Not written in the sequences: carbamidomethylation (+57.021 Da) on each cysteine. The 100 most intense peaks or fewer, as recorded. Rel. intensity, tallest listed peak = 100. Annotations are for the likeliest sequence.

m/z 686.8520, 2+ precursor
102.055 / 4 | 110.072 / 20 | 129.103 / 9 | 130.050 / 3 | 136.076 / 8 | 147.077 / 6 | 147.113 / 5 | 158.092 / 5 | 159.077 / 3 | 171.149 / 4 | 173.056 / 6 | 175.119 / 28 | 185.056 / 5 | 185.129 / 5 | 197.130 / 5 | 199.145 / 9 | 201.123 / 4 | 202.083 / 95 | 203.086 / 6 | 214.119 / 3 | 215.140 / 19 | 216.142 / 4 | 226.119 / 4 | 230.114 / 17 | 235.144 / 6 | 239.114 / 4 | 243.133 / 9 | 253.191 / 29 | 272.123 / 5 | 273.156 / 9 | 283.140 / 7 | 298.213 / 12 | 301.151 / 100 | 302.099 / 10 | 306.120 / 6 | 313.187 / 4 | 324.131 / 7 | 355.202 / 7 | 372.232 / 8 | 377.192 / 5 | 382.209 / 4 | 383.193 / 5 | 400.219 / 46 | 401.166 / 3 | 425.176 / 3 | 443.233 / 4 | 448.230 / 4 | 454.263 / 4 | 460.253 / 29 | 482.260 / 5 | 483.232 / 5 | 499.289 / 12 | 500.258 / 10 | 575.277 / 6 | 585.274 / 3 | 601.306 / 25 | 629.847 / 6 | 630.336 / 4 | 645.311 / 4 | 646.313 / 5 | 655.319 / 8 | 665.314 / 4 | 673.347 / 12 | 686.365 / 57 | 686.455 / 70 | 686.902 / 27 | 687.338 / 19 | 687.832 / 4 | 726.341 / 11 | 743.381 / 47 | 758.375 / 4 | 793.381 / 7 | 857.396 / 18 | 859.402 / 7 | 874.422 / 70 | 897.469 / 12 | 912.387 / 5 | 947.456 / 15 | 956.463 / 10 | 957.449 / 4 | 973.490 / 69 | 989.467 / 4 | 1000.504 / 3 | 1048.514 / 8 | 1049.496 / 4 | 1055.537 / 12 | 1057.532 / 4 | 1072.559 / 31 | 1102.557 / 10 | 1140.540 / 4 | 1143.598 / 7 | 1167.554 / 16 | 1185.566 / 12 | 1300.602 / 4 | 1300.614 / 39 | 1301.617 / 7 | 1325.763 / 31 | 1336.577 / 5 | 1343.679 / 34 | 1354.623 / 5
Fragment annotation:
230.114,y2
500.258,y4
601.306,y5
743.381,y7
874.422,y8
973.490,y9
1072.559,y10
202.083,b2
301.151,b3
400.219,b4
499.289,b5
630.336,b6
1143.598,b11
483.232,y4-NH3
655.319,y6-NH3
857.396,y8-NH3
956.463,y9-NH3
1055.537,y10-NH3
185.056,b2-NH3
283.140,b3-H2O
382.209,b4-H2O
383.193,b4-NH3
482.260,b5-NH3
273.156,a3
171.149,int. VV-CO
199.145,int. VV
203.086,int. MA
214.119,int. NV
298.213,int. VVV
313.187,int. NVV
First choice: SNVVVMAATNRPN - very high, 99%
PTMs: none
Elemental formula: C56H97N19O19S
Theoretical neutral mass: 1371.6929 Da
Backbone bonds with an ion: 8 of 12
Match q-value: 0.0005
Protein's organism: Sordaria macrospora
Peptide ends: one end was not made by the enzyme
Order taken from the database: S1-N2, N10-R11, P12-N13

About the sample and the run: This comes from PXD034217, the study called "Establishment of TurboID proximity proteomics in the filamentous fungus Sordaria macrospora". Material from Sordaria macrospora was analysed. Experimental condition: material: mycelium; medium: Sordaria Westergaard's medium with 50 nM biotin and 40 mg/L arginine; time: 4 days growth; treatment: biotin boost 10 µM, 30 min; extract: biotin affinity purification (Strep-Tactin). Proteolysis was carried out with trypsin. Run on Q Exactive HF. Fragment m/z values are singly charged equivalents where a charge could be assigned, and as recorded otherwise.